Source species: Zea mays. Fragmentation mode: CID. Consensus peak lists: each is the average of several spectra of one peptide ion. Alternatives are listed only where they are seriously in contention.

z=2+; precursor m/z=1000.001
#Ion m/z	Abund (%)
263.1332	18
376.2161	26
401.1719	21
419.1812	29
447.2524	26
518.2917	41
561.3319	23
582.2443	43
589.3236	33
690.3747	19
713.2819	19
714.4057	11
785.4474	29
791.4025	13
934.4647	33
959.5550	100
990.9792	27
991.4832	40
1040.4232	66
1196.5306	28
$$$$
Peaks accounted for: 263.1332 (b2), 376.2161 (b3), 401.1719 (y4-H2O), 419.1812 (y4), 447.2524 (b4), 518.2917 (b5), 561.3319 (a6), 582.2443 (y5), 589.3236 (b6), 690.3747 (b7), 713.2819 (y6), 785.4474 (b8-H2O), 959.5550 (b9), 990.9792 (precursor-H2O^2), 991.4832 (precursor-NH3^2), 1040.4232 (y9), 1196.5306 (y10)
Interpretation: VYLAAATLRPETMYGQTN, probability 0.99
Monoisotopic mass: 1997.9881 Da
Cleavages seen: 11 of 17
Stretches of unproven order: V1-Y2, P10-T12, G15-N18